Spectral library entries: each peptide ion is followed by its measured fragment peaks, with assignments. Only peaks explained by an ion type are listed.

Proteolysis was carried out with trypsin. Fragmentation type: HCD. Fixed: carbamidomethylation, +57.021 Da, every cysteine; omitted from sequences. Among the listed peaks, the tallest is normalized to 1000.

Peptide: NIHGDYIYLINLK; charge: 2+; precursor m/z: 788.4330
```
1089.5471 → 1000 [b9]
674.8685 → 654 [y11++]
200.1390 → 553 [a2]
1211.6696 → 427 [y10]
1202.6257 → 367 [b10]
347.1838 → 288 [b3-H2O]
976.4611 → 270 [b8]
228.1341 → 254 [b2]
365.1948 → 221 [b3]
260.1981 → 218 [y2]
374.2391 → 213 [y3]
813.3945 → 195 [b7]
1185.6056 → 174 [b10-NH3]
700.3013 → 163 [b6]
666.3629 → 162 [y11-NH3++]
```
P(correct): 0.99